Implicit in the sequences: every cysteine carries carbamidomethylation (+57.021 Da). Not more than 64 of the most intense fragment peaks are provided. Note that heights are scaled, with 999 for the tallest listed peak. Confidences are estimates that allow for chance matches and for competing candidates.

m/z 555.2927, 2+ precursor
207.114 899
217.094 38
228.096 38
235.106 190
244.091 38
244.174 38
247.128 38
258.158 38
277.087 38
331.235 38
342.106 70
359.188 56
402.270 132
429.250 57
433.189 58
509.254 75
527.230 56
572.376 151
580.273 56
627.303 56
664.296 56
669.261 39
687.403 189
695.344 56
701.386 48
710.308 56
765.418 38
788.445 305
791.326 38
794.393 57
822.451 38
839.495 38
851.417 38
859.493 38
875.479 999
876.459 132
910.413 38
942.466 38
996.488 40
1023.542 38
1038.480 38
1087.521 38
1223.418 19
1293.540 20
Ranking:
1. SFSTDGLAALK (99%)
Modifications: none
Mass error: -5.0 ppm
Matched intensity: 64%
Precursor neutral mass: 1108.571 Da
Order not shown by the fragments: S1-F2, G6-L7, A9-K11
Marked peaks: 207.114 is a2; 217.094 is b2-18; 235.106 is b2; 331.235 is y3; 402.270 is y4; 572.376 is y6; 687.403 is y7; 788.445 is y8; 875.479 is y9

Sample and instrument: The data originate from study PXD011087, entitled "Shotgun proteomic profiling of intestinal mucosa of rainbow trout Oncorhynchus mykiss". Sample: Oncorhynchus mykiss. Recorded for this sample: material: posterior intestinal mucosa; treatment: Yersinia ruckeri biotype 1 (CSF007-82) bath exposure; time: 3 days post exposure; extract: FASP tryptic digest. The protease here was trypsin. MS used: TripleTOF 5600.